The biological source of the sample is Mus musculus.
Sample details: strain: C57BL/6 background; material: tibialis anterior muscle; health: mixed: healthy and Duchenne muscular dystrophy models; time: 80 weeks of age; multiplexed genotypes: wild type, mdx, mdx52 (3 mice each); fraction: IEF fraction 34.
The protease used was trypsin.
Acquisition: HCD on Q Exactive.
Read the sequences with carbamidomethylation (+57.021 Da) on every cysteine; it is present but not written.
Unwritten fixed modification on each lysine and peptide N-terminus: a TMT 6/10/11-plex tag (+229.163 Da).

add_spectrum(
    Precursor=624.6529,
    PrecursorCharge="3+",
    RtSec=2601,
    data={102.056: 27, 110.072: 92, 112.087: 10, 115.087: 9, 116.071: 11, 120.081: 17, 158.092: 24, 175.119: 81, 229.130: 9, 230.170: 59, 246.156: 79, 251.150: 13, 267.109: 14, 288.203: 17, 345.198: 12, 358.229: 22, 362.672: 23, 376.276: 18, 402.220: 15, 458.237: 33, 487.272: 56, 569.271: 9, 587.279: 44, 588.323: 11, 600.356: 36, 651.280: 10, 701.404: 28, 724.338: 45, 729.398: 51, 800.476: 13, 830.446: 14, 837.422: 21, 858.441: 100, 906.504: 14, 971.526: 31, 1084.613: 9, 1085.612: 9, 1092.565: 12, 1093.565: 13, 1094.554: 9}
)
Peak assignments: 102.056 (Imm-E) | 110.072 (Imm-H) | 112.087 (Imm-R-NH3) | 158.092 (y1-NH3) | 175.119 (y1) | 229.130 (y2-NH3) | 230.170 (cleaved tag) | 246.156 (y2) | 251.150 (internal-LH) | 267.109 (internal-HE) | 358.229 (b1) | 458.237 (y4-CH4SO) | 487.272 (b2) | 587.279 (y5-CH4SO) | 600.356 (b3) | 651.280 (y5) | 701.404 (a4) | 724.338 (y6-CH4SO) | 729.398 (b4) | 830.446 (a5) | 837.422 (y7-CH4SO) | 858.441 (b5) | 971.526 (b6) | 1084.613 (b7) | 1085.612 (b7 M+1)
Leading candidate: QELEEILHEM(ox)EAR, 0.99
Theoretical neutral mass: 1870.9298 Da
Explained intensity: 82%
Bond coverage: 10 of 12
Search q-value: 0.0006
From protein: Myosin-11 (Myh11, O08638)
Measured neutral mass: 1870.937 Da